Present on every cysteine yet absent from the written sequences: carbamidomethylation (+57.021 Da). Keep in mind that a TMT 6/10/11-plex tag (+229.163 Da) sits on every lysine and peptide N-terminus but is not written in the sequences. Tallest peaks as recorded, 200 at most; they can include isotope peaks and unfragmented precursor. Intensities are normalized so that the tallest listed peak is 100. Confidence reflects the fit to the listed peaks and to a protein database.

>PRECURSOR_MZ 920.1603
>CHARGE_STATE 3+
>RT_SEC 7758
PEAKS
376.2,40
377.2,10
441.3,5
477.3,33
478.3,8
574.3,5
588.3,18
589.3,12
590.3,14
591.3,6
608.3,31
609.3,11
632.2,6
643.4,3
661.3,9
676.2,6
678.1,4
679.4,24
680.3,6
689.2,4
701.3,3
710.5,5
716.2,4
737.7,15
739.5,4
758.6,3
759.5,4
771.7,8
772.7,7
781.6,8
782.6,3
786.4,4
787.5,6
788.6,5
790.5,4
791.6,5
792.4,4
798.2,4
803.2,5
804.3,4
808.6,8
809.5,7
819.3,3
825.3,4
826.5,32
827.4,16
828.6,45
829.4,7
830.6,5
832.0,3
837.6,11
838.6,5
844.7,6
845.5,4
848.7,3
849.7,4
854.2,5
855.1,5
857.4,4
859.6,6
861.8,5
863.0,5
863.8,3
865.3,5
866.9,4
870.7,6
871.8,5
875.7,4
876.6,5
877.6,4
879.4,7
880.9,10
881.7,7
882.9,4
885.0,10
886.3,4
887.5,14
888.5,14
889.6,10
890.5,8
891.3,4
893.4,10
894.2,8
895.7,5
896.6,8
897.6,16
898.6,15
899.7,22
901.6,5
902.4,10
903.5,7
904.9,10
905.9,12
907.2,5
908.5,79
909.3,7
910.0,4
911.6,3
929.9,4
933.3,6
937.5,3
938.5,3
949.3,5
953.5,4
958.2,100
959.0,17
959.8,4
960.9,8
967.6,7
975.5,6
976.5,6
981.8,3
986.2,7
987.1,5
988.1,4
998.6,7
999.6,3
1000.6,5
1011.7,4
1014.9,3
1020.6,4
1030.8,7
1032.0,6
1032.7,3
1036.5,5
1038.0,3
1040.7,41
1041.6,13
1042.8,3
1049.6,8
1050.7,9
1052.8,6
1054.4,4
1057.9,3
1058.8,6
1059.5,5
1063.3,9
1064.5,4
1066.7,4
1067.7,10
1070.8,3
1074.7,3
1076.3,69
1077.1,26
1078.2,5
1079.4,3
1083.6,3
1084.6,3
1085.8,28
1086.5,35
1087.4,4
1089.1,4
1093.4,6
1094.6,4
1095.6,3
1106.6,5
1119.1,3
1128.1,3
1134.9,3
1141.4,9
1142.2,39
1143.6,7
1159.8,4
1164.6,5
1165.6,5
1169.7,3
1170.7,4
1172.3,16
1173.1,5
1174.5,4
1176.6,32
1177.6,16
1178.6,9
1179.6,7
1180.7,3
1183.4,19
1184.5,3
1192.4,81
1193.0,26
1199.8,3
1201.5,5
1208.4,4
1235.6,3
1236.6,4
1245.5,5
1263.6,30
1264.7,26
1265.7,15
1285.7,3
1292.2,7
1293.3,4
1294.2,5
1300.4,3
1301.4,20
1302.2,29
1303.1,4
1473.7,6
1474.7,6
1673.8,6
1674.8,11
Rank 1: NNN[Deamidated]DN[Deamidated]IFLSPLSISTAFAMTK [0.20]; else N[Deamidated]NNDN[Deamidated]IFLSPLSISTAFAMTK [0.20]; else N[Deamidated]NN[Deamidated]DNIFLSPLSISTAFAMTK [0.15]; else N[Deamidated]N[Deamidated]NDNIFLSPLSISTAFAMTK [0.15]
Positional isomers that this scan does not fully resolve.
Precursor neutral mass: 2757.459 Da
Matched peaks (top candidate):
| m/z | ion |
|---|---|
| 376.2 | y(1) +K |
| 477.3 | y(2) +T |
| 608.3 | y(3) +M |
| 679.4 | y(4) +A |
| 826.5 | y(5) +F |
| 897.6 | y(6) +A |
| 998.6 | y(7) +T |
| 1285.7 | y(10) +SIS |
| 803.2 | b(5) |
| 1063.3 | b(7) +IF |
| 1176.6 | b(8) +L |
| 1263.6 | b(9) +S |
| 1473.7 | b(11) +PL |
| 737.7 | b(11)^2+ |
| 1673.8 | b(13) +SI |
| 837.6 | b(13)^2+ |
| 880.9 | b(14)^2+ +S |
| 1040.7 | b(17)^2+ +TAF |
| 1076.3 | b(18)^2+ +A |
| 1192.4 | b(20)^2+ +MT |
| 590.3 | y(3)-18 |
| 661.3 | y(4)-18 |
| 828.6 | b(13)-18^2+ |
| 958.2 | b(16)-18^2+ |
| 377.2 | y(1) 13C |
| 478.3 | y(2) 13C |
| 609.3 | y(3) 13C |
| 680.3 | y(4) 13C |
| 827.4 | y(5) 13C |
| 999.6 | y(7) 13C |
| 1064.5 | b(7) 13C |
| 1177.6 | b(8) 13C |
| 1264.7 | b(9) 13C |
| 1474.7 | b(11) 13C |

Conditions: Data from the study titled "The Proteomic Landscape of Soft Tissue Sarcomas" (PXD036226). The origin of the sample is Homo sapiens. Digestion of the proteins employed trypsin. Spectra from Orbitrap Fusion Lumos, fragmentation method CID. Fragments were measured at unit resolution, so match them within 0.5 m/z.